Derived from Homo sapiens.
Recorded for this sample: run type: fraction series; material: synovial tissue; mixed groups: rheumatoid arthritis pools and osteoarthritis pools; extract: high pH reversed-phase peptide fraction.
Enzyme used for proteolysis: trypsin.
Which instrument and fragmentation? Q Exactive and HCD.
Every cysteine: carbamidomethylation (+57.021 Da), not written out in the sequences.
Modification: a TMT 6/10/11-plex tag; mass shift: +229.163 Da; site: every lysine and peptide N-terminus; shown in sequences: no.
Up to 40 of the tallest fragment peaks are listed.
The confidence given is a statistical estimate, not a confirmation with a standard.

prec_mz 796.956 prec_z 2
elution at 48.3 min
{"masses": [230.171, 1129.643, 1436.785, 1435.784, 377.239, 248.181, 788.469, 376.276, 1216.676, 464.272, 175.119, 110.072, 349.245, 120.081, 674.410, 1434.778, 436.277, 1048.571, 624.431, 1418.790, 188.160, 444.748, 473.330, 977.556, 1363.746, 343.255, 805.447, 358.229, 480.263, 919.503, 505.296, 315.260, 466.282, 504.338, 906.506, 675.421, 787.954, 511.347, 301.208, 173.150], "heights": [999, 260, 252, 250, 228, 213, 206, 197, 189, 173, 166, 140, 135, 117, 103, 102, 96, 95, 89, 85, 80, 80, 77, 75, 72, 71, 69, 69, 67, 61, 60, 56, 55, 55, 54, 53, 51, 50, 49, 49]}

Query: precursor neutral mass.
Neutral mass: 1591.897 Da; formula: (m/z − 1.00728) × 2.

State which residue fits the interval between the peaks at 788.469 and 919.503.
The gap amounts to 131.034; the matching residue is methionine (M) at residue mass 131.040.

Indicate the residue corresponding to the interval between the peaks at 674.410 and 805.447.
Peak-to-peak difference 131.037; matches methionine (M), residue mass 131.040.

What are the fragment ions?
175.119 y1, 788.469 y8, 919.503 y9, 1129.643 y11, 1216.676 y12, 377.239 b1, 464.272 b2, 674.410 b4, 805.447 b5, 906.506 b6, 1048.571 b8, 1418.790 b12, 349.245 a1, 436.277 a2, 787.954 precursor-H2O++, 120.081 immonium F, 230.171 whole tag

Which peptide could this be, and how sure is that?
1. FSPLMTAAVLGTR, near certain, 99%

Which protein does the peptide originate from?
Pyridoxal-dependent decarboxylase domain-containing protein 1 (PDXDC1, Q6P996), residues 459 to 471.

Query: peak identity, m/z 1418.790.
m/z 1418.790 is assigned as b12, that is, the first 12 residues (FSPLMTAAVLGT), charge 1+.

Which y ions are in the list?
y1, y8, y9, y11 and y12.